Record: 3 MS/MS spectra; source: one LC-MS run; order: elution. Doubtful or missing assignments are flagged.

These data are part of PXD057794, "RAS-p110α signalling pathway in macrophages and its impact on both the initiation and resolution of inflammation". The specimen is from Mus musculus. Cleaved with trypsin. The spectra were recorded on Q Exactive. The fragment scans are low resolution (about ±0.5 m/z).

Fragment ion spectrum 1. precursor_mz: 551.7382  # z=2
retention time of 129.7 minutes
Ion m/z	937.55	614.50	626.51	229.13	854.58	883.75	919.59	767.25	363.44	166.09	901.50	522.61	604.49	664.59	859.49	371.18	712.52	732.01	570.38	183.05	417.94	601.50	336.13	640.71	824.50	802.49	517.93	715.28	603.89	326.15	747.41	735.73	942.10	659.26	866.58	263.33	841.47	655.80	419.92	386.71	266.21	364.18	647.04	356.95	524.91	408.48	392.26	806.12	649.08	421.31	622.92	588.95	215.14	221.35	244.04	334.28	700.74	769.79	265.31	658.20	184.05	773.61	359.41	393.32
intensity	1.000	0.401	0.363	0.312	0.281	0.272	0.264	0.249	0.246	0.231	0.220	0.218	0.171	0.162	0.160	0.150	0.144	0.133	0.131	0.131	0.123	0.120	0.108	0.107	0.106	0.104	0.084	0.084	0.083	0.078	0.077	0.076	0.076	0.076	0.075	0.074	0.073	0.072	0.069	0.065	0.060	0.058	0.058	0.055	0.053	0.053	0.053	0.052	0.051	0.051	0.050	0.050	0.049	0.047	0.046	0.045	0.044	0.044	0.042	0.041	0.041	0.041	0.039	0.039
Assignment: GDQSTDYGIF
ID confidence: 99%
Formula: C48H67N11O19
Monoisotopic mass: 1101.4615 Da
Mass error: +0.3 ppm
Matched intensity: 35%
Bonds covered: 7 of 9
What each peak is: 166.09 y1, 336.13 y3, 371.18 b4-NH3, 604.49 b6, 614.50 y5, 715.28 y6, 767.25 b7, 802.49 y7, 824.50 b8, 919.59 b9-H2O, 937.55 b9

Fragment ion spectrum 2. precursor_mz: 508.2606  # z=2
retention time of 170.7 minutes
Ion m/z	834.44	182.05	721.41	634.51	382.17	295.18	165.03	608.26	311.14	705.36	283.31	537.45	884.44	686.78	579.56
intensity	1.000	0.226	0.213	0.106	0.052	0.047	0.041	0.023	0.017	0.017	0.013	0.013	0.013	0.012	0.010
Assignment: SPYLYPLY
ID confidence: 50%
Could also be: something else 50%
What each peak is: 165.03 y1-NH3, 182.05 y1, 295.18 y2, 721.41 b6, 834.44 b7

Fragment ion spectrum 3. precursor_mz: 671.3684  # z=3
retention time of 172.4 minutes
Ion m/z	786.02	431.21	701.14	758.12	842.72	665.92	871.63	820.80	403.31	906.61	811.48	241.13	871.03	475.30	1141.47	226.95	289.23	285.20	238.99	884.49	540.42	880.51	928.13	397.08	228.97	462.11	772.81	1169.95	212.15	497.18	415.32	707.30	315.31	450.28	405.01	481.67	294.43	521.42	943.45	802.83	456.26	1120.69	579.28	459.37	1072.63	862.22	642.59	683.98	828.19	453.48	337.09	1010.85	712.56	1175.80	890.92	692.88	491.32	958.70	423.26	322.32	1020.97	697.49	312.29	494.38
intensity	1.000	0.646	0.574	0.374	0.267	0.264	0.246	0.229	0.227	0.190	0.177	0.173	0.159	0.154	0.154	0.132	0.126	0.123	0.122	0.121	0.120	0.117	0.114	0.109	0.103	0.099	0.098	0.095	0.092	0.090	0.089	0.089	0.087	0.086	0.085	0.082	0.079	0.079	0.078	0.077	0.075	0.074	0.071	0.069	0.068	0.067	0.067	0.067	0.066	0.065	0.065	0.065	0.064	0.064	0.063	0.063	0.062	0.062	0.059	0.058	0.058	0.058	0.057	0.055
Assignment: SAIGIGLASNGFIVATVEHR
ID confidence: 90%
Formula: C89H146N26O27
Monoisotopic mass: 2011.0851 Da
Mass error: -0.8 ppm
Matched intensity: 31%
Bonds covered: 9 of 19
What each peak is: 312.29 y2, 423.26 y3-H2O, 540.42 y4, 701.14 y13++, 712.56 y6, 786.02 y15++, 811.48 y7, 842.72 y16++, 871.03 y17++, 884.49 b10, 906.61 y8-H2O